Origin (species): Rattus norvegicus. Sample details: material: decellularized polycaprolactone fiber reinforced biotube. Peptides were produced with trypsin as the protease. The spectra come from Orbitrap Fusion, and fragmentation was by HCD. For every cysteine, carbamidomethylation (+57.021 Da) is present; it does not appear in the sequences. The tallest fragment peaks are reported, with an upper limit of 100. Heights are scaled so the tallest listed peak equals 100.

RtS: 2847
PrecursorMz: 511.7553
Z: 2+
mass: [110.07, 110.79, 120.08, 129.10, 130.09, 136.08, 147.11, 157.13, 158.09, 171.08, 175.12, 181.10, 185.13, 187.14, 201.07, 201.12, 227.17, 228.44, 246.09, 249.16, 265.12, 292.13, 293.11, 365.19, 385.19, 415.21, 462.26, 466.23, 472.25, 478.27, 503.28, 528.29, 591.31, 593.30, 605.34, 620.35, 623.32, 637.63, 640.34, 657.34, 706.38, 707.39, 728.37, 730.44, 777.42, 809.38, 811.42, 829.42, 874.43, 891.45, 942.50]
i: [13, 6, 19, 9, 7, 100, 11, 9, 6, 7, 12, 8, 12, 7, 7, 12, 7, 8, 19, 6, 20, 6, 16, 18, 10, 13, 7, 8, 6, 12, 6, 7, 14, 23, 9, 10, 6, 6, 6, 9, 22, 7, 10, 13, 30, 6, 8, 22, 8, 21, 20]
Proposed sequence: MNALDLSMK (0.99)
Cleavages seen: 7 of 8; Source protein: Heme oxygenase 2 (Hmox2, P23711); Residues: 205-213; Protein's organism: Rattus norvegicus
Peak labels: 129.10 [y1-H2O]; 130.09 [y1-NH3]; 147.11 [y1]; 246.09 [b2]; 365.19 [y3]; 478.27 [y4]; 593.30 [y5]; 706.38 [y6]; 777.42 [y7]; 874.43 [y8-NH3]; 891.45 [y8]
Further peaks fit a co-eluting peptide: YEALLLTHESSIR, 3+, precursor 511.27. Ions: 175.12 [y1]; 293.11 [b2]; 462.26 [y4]; 591.31 [y5]; 728.37 [y6]; 829.42 [y7]; 942.50 [y8]